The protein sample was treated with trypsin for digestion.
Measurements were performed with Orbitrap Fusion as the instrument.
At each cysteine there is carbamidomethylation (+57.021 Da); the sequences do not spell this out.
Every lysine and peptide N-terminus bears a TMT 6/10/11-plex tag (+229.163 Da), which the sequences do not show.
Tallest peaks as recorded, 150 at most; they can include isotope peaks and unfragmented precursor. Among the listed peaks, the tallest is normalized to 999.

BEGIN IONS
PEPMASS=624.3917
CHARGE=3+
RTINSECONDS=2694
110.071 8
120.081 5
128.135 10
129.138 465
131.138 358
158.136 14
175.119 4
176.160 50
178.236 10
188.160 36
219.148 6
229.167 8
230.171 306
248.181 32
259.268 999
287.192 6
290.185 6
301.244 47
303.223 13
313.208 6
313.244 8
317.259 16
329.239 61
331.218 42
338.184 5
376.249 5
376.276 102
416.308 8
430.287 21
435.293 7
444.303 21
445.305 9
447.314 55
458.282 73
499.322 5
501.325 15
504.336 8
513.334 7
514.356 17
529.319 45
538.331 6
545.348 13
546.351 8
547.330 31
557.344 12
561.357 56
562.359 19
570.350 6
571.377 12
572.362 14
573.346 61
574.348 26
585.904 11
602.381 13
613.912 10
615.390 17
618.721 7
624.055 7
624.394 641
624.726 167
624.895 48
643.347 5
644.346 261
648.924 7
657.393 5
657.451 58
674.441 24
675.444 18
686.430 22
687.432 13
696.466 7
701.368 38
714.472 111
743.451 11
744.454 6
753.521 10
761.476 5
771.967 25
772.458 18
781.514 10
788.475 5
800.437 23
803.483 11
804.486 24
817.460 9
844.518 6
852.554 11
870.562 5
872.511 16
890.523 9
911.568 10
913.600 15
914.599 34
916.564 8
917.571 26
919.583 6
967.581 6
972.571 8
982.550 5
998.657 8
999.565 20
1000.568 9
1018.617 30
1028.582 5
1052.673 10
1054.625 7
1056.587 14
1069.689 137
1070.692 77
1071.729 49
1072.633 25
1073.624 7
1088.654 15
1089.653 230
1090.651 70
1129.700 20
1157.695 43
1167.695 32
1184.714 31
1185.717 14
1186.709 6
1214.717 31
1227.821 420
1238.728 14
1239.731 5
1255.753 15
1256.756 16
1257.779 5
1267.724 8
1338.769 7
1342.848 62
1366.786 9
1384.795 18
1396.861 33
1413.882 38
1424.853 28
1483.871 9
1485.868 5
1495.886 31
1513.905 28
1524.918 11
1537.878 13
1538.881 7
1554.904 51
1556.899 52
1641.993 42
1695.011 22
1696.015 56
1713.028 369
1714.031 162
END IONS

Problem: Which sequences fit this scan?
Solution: VEADGVKGPIAK
Assignment confidence: 99%
Also possible: none

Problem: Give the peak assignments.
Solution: 376.28 = y1+, 447.31 = y2+, 657.45 = y4+, 714.47 = y5+, 1071.73 = y6+, 585.90 = y7++, 1227.82 = y8+, 1342.85 = y9+, 1413.88 = y10+, 771.97 = y11++, 329.24 = b1+, 458.28 = b2+, 529.32 = b3+, 644.35 = b4+, 701.37 = b5+, 800.44 = b6+, 1157.70 = b7+, 1214.72 = b8+, 1424.85 = b10+, 1495.89 = b11+, 1396.86 = y10-NH3+, 1524.92 = y11-H2O+, 570.35 = b7-H2O++, 301.24 = a1+, 430.29 = a2+, 501.33 = a3+, 1129.70 = a7+, 618.72 = precursor-NH3+++, 624.39 = precursor+++, 514.36 = GVK internal, 571.38 = GVKG internal, 230.17 = whole tag, 128.14 = reporter ion, 129.14 = reporter ion, 131.14 = reporter ion, 624.73 = precursor+++ isotope
Probably co-isolated: TIEIGQK (2+), giving 444.30 = b2+, 504.34 = y2+, 561.36 = y3+, 573.35 = b3+, 674.44 = y4+, 686.43 = b4+, 743.45 = b5+, 803.48 = y5+, 916.56 = y6+